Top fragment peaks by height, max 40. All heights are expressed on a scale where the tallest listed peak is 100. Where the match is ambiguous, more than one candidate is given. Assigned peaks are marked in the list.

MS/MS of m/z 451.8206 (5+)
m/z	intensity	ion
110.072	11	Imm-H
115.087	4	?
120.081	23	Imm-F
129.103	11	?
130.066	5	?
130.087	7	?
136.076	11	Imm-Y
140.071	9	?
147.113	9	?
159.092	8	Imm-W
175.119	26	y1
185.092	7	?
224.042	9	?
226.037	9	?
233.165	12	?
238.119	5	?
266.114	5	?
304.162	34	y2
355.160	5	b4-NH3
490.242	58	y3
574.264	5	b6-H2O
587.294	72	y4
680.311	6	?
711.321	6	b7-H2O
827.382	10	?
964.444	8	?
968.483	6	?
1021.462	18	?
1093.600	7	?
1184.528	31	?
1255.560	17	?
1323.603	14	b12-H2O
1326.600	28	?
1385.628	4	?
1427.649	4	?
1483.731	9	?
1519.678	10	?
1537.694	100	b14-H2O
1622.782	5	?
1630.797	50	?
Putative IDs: {"QTAAYGHFGRHDVDLPWER": "weak"}
Observed mass: 2254.067 Da

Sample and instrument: The sample was sourced from Bacillus subtilis subsp. subtilis str. 168. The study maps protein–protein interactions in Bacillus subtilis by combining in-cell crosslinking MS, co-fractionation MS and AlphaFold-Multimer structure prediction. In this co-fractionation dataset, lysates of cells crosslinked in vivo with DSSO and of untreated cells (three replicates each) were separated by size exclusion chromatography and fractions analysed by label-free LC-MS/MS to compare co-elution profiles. Recorded for this sample: strain: 168. Peptides were produced with trypsin as the protease. These spectra were measured on Q Exactive.